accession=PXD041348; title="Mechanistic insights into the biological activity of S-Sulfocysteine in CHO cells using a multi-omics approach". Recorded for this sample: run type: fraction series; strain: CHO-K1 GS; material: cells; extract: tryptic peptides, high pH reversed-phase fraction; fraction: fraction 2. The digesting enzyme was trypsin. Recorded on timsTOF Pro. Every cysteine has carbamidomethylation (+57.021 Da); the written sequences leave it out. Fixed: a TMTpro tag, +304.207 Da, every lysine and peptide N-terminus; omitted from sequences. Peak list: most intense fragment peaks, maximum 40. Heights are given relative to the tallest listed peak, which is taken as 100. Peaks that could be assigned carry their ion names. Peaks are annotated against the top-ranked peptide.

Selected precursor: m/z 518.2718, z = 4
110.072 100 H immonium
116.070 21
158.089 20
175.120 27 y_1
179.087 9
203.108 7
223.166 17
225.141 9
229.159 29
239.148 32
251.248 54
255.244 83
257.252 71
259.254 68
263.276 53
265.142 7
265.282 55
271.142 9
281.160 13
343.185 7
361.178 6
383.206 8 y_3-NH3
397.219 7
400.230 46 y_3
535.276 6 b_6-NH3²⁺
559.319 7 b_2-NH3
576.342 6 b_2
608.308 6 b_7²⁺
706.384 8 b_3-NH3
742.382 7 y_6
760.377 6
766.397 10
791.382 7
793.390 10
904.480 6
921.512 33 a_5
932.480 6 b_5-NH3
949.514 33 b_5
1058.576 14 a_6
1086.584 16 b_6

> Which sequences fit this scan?
DRFPEHELNIDPQR
Estimated confidence: high
Other possibilities: none

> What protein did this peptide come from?
Hypoxia up-regulated protein 1 (HYOU1, Q60432), residues 118 to 131 (other genes whose proteins hold it: 2).

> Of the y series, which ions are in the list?
y1, y3 and y6.

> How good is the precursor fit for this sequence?
Calculated m/z: 518.2726; error: -1.6 ppm.

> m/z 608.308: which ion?
m/z 608.308 is b_7²⁺: the first 7 residues (DRFPEHE), charge 2+.